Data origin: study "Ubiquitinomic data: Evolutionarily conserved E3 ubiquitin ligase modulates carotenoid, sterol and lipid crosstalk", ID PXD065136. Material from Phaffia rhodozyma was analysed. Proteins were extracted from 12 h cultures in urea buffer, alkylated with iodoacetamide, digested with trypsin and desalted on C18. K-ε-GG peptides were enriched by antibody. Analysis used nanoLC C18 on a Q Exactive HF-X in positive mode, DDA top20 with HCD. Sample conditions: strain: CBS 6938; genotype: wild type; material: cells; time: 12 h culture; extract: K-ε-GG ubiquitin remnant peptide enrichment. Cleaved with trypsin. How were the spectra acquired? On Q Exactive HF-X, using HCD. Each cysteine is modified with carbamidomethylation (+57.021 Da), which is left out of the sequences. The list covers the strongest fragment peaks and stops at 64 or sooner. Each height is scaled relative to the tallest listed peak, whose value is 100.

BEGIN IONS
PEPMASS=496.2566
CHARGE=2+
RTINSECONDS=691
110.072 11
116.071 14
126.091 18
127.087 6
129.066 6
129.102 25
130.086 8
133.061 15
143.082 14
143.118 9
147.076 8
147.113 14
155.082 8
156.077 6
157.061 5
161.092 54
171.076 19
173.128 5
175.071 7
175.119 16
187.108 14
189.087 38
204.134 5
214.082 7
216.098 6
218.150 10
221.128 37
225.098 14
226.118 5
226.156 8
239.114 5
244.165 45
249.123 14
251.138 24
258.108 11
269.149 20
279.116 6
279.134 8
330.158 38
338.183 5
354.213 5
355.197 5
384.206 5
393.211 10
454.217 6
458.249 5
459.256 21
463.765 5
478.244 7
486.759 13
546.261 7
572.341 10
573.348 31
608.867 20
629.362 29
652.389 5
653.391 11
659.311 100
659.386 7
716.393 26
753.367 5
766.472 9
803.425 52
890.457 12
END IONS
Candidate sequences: {"TSSSGLSQPK": 0.99}
Formula: C40H70N12O17
Bond coverage: 8 of 9
Taxon: Phaffia rhodozyma
Precursor neutral mass: 990.499 Da
Peak assignments: y1 at 147.113, y2 at 244.165, y4 at 459.256, y5 at 572.341, y6 at 629.362, y7 at 716.393, y8 at 803.425, y9 at 890.457, b2 at 189.087, y1-H2O at 129.102, y1-NH3 at 130.086, y2-H2O at 226.156, y3-H2O at 354.213, y3-NH3 at 355.197, y8-H2O++ at 393.211, b2-H2O at 171.076, b3-H2O at 258.108, a2 at 161.092